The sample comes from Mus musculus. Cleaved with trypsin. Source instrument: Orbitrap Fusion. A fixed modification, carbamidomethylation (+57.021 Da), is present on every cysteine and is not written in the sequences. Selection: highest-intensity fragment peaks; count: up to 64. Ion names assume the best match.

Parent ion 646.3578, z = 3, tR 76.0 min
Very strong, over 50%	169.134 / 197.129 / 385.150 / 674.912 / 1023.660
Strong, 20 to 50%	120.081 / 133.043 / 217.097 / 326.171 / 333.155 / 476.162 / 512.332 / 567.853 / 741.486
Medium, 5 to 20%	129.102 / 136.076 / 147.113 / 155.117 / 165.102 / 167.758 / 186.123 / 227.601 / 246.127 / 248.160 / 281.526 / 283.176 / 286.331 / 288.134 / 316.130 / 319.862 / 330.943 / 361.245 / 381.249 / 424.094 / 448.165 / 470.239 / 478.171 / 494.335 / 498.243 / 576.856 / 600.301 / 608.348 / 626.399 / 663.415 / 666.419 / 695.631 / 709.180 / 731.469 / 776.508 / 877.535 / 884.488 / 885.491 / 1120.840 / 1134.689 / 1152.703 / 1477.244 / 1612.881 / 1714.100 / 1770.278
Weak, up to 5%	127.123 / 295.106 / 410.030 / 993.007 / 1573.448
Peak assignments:
147.113	y1
248.160	y2
361.245	y3
741.486	y7
1023.660	y10
512.332	y10++
1152.703	y11
576.856	y11++
626.399	y12++
674.912	y13++
731.469	y14++
316.130	b3
476.162	b4
129.102	y1-H2O
1134.689	y11-H2O
567.853	y11-H2O++
288.134	a3
448.165	a4
169.134	internal PV-CO
186.123	internal GK
197.129	internal PV
283.176	internal PGK
326.171	internal PVE
381.249	internal PGLL
494.335	internal PGLLL
120.081	imm F
133.043	imm C(cam)
Suggested sequence: [-17.0265]-QGFCIPVEPGKPGLLLTK (99%)
Modifications: cyclisation to pyroglutamate on the N-terminus
Elemental formula: C90H145N21O24S
Share of listed intensity explained: 69%
Cleavages seen: 10 of 17
Precursor neutral mass: 1936.052 Da